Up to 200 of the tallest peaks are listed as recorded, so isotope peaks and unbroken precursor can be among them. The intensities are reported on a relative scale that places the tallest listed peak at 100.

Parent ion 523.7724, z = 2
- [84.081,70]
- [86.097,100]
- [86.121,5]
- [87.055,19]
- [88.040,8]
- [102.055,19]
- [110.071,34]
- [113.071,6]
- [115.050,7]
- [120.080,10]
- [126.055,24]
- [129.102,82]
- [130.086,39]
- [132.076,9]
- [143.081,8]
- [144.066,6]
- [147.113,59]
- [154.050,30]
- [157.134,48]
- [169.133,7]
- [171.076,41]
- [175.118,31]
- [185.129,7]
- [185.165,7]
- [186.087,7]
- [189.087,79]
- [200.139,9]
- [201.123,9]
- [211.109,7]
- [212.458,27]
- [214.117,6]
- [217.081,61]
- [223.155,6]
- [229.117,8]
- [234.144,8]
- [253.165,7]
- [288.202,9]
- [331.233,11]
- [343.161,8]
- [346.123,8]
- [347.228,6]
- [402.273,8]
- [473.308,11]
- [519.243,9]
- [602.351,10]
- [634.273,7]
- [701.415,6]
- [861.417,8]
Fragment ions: y1 = 147.113 | y3 = 331.233 | y4 = 402.273 | y5 = 473.308 | y6 = 602.351 | y7 = 701.415 | b2 = 217.081 | b3 = 346.123 | y1-18 = 129.102 | y1-17 = 130.086 | a2 = 189.087 | internal AAA = 214.117 | internal EAAA = 343.161 | imm K-17 = 84.081 | imm L/I = 86.097 | imm E = 102.055
Ranking: {"SEEVEAAALK": "99%"}
Modifications: none | Chemical formula: C44H75N11O18 | Explained intensity: 57% | Bonds covered: 7 of 9 | Residues the ladder does not order: S1-E2, A8-L9

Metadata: The origin of the sample is Hyphomicrobium sp. MC8b. Recorded for this sample: strain: MC8b; material: cells; medium: mineral minimal medium; time: exponential phase; genome: PRJEB40967. Digest: trypsin. Spectra were acquired on Q Exactive HF.